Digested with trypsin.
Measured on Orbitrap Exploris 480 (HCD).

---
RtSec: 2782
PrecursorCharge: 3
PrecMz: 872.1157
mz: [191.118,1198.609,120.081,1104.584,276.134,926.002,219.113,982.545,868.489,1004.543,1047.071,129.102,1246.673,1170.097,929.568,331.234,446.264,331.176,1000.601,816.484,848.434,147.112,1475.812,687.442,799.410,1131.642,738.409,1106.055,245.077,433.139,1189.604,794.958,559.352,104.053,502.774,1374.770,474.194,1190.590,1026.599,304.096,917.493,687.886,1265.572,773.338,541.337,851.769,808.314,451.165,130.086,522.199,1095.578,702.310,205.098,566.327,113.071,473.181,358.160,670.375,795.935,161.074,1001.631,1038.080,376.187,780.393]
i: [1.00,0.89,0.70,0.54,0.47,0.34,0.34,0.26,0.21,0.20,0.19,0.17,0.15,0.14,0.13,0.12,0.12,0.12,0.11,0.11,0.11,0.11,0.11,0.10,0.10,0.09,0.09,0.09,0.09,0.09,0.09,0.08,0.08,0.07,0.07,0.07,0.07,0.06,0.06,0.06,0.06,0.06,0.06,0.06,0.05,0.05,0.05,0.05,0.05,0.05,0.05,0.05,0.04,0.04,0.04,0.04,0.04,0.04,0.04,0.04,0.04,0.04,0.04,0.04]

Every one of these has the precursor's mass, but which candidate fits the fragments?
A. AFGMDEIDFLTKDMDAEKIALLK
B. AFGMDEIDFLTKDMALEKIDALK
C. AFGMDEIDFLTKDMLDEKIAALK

Answer: B
How many b and y ions does each candidate match? 20 for A, 26 for B and 21 for C.

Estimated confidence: firm
Ions assigned: imm M at 104.05, imm F at 120.08, y1-H2O at 129.10, y1-NH3 at 130.09, y1 at 147.11, a2 at 191.12, int FG at 205.10, b2 at 219.11, int DE at 245.08, b3 at 276.13, int GMD at 304.10, y3 at 331.23, int DEI at 358.16, int IDF at 376.19, int GMDE at 433.14, y4 at 446.26, int FGMD at 451.17, b5 at 522.20, y5-H2O at 541.34, y5 at 559.35, y10²⁺ at 566.33, y6 at 687.44, y12²⁺ at 687.89, y13²⁺ at 738.41, y14²⁺ at 794.96, y21³⁺ at 799.41, y7 at 816.48, y22³⁺ at 848.43, y15²⁺ at 868.49, y16-NH3²⁺ at 917.49, y16²⁺ at 926.00, y8 at 929.57, y17²⁺ at 982.55, y9 at 1000.60, y18²⁺ at 1047.07, y19-H2O²⁺ at 1095.58, y19²⁺ at 1104.58, y10 at 1131.64, y20²⁺ at 1170.10, y21-H2O²⁺ at 1189.60, y21²⁺ at 1198.61, y11 at 1246.67, y12 at 1374.77, y13 at 1475.81